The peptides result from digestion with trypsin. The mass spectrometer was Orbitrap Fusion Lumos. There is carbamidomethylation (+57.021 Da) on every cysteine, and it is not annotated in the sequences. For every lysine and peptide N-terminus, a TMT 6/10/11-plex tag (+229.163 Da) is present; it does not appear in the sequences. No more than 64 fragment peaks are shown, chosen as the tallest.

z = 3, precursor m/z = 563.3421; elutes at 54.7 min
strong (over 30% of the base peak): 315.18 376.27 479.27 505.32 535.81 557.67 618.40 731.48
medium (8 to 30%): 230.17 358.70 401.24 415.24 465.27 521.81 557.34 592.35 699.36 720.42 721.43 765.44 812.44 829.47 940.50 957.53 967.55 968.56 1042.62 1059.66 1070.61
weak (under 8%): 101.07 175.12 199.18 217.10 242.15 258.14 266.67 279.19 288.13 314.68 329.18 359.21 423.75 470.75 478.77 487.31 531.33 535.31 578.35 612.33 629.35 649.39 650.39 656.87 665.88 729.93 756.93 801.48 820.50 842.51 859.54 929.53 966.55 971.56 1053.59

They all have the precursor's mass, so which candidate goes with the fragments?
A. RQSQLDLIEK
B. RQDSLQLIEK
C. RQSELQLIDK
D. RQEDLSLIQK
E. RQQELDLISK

The peptide is RQDSLQLIEK (B). How many b and y ions does each candidate match? 12 for A, 17 for B, 3 for C, 2 for D and 2 for E.

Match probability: 99%
Labelled peaks:
376.27	y(1) +K
505.32	y(2) +E
618.40	y(3) +I
731.48	y(4) +L
859.54	y(5) +Q
1059.66	y(7) +SL
629.35	b(3) +RQD
315.18	b(3) 2+
358.70	b(4) 2+ +S
829.47	b(5) +L
415.24	b(5) 2+
957.53	b(6) +Q
479.27	b(6) 2+
1070.61	b(7) +L
535.81	b(7) 2+
592.35	b(8) 2+ +I
656.87	b(9) 2+ +E
487.31	y(2)-H2O
842.51	y(5)-NH3
612.33	b(3)-NH3
699.36	b(4)-NH3
812.44	b(5)-NH3
940.50	b(6)-NH3
470.75	b(6)-NH3 2+
1053.59	b(7)-NH3
801.48	a(5)
929.53	a(6)
1042.62	a(7)
557.34	p-H2O 3+
557.67	p-NH3 3+
242.15	LQ internal
329.18	SLQ internal
101.07	immonium Q
230.17	intact tag